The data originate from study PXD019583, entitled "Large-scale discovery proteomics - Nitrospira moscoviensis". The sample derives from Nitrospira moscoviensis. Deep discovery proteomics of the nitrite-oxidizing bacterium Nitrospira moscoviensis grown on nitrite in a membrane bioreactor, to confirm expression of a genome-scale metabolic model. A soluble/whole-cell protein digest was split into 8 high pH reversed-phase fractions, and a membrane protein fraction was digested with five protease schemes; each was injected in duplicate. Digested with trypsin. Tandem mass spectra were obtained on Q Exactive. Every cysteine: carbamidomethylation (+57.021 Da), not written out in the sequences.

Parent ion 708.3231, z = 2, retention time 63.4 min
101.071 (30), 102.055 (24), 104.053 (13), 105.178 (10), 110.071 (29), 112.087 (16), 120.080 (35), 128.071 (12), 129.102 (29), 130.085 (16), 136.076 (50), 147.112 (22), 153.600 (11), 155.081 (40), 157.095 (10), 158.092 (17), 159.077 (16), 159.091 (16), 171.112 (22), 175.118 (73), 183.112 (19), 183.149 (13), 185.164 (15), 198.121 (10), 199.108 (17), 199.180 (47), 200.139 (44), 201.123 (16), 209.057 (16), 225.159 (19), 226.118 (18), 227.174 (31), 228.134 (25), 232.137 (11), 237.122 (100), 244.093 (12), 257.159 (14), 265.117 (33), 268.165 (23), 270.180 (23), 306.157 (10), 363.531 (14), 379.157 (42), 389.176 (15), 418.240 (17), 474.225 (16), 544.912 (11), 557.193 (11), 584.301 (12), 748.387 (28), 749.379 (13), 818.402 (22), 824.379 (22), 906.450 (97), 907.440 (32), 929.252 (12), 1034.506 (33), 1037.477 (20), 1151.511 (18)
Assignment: TYNMPQEFVMR 99%
Calculated monoisotopic mass: 1414.6373 Da
Backbone bonds with an ion: 5 of 10
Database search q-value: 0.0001
Protein: Putative Glutathione-regulated potassium-efflux system (NITMOv2_4520, A0A0K2GJ47)
Position in protein: 547-557
Order not fixed by the main ion series: T1-Y2, P5-V9
Fragment matches:
- a2, 237.122
- y7, 906.450
- y1, 175.118
- immonium Y, 136.076
- b3, 379.157
- immonium F, 120.080
- b2, 265.117
- immonium Q, 101.071
- immonium E, 102.055
- y8, 1037.477
- y9, 1151.511
- y1-NH3, 158.092
- immonium R-NH3, 112.087
- immonium M, 104.053
- y2, 306.157